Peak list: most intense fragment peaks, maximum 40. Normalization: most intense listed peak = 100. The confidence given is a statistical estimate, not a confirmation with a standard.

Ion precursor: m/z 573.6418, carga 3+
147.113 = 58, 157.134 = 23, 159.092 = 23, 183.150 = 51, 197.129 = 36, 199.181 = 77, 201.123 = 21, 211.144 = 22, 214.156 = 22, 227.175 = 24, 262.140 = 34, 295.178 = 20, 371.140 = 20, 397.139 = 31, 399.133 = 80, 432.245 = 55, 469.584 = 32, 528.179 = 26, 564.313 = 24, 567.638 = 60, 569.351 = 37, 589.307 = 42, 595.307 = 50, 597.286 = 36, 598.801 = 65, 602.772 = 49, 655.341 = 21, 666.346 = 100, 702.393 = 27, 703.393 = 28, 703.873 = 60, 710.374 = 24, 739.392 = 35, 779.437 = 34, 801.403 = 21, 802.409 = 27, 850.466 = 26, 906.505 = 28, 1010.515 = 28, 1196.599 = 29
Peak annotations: 598.80: y9 2+, 703.87: y11 2+, 567.64: precursor-H2O 3+, 147.11: y1, 597.29: y5, 739.39: y12 2+, 469.58: y11 3+, 1196.60: y9, 1010.52: y8, 710.37: y6, 159.09: W immonium, 214.16: a2, 655.34: y10 2+, 295.18: b3-H2O
Peptide call: QLAPIWDK[Carbamidomethyl]LGETYK, 0.70; anything else, 0.30
Observed mass: 1717.904 Da

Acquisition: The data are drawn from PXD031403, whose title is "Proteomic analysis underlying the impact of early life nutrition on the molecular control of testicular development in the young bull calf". The sample material stems from Bos taurus. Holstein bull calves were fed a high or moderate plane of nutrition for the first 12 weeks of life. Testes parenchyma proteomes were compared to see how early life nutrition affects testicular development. The sample: material: testes parenchyma. For digestion, trypsin was used. Acquisition: HCD on Q Exactive.